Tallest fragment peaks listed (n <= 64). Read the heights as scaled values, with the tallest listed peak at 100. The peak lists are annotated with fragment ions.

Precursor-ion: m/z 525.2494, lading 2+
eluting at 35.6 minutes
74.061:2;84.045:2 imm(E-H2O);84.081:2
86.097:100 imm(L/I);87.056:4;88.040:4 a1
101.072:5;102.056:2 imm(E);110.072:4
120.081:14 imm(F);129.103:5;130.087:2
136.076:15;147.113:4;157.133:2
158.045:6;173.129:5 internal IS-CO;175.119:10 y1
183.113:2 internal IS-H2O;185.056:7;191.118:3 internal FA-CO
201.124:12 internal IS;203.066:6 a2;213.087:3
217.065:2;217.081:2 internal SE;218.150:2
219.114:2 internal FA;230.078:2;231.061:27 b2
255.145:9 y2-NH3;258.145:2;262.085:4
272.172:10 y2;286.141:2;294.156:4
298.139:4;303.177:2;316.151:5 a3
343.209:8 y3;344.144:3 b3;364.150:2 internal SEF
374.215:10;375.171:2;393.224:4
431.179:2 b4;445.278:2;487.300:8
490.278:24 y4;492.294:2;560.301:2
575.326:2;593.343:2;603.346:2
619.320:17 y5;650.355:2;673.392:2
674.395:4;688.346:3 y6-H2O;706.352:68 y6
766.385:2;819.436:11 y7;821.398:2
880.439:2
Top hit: N[Deamidated]DISEFAPR
Estimated probability: 0.98
Other candidates: none close
Monoisotopic mass: 1048.4825 Da | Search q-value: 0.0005 | Protein: Polyribonucleotide nucleotidyltransferase (pnp, Q7MYZ0)

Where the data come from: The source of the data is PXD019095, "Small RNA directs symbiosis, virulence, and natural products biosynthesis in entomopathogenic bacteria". Source species: Photorhabdus laumondii. Enzyme: trypsin. Spectrometer: Q Exactive.